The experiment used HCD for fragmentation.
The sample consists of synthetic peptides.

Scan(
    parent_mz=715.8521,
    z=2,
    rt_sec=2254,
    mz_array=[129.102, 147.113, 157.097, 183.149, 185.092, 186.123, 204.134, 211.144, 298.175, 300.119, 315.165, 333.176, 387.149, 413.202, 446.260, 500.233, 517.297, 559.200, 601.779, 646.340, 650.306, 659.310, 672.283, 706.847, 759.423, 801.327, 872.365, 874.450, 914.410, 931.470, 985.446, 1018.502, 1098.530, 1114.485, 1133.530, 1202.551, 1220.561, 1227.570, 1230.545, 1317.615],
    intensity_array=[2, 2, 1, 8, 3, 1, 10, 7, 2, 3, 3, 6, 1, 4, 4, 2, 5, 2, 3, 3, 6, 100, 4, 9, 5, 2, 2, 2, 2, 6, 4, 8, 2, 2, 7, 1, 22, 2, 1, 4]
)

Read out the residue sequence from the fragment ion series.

Since the precursor at m/z 715.8521 has charge 2+, its neutral mass is 1429.690 Da.

With water plus a proton (19.018) as the starting point, the y ladder from the C-terminus reads:
y1 147.113: +128.095 = K
y2 204.134: +57.021 = G
y3 333.176: +129.042 = E
y4 446.260: +113.084 = L/I
y5 517.297: +71.037 = A
y6 646.340: +129.043 = E
y7 759.423: +113.083 = L/I
y8 874.450: +115.027 = D
y9 931.470: +57.020 = G
y10 1018.502: +87.032 = S
y11 1133.530: +115.028 = D
y12 1220.561: +87.031 = S
y13 1317.615: +97.054 = P
Going from the last y ion to the whole peptide (MH+): 113.08 = L/I

We read the b series from the N-terminus, starting from a proton (1.007):
b2 211.144: +210.137 = possibly L/I + P
b3 298.175: +87.031 = S
b4 413.202: +115.027 = D
b5 500.233: +87.031 = S
b7 672.283: +172.050 = possibly D + G
b9 914.410: +242.127 = possibly E + L/I, or K + N
b10 985.446: +71.036 = A
b11 1098.530: +113.084 = L/I
b12 1227.570: +129.040 = E
Whole peptide (MH+, less water) minus the last b ion: 185.12 = possibly G + K

The matching peptide is LPSDSGDLEALEGK; 1429.694 Da is its calculated mass. The steps do not tell L from I, so the letters chosen there are not shown by the ladders.

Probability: 0.99
Marked peaks: y(1)-H2O at 129.102, y(1) at 147.113, int. PS-CO at 157.097, a(2) at 183.149, int. PS at 185.092, y(2)-H2O at 186.123, y(2) at 204.134, b(2) at 211.144, b(3) at 298.175, int. PSD at 300.119, y(3)-H2O at 315.165, y(3) at 333.176, int. PSDS at 387.149, b(4) at 413.202, y(4) at 446.260, b(5) at 500.233, y(5) at 517.297, int. PSDSGD at 559.200, y(12)-H2O(2+) at 601.779, y(6) at 646.340, y(13)-H2O(2+) at 650.306, y(13)(2+) at 659.310, b(7) at 672.283, precursor-H2O(2+) at 706.847, y(7) at 759.423, y(8) at 874.450, b(9) at 914.410, y(9) at 931.470, b(10) at 985.446, y(10) at 1018.502, b(11) at 1098.530, y(11) at 1133.530, y(12)-H2O at 1202.551, y(12) at 1220.561, b(12) at 1227.570, y(13) at 1317.615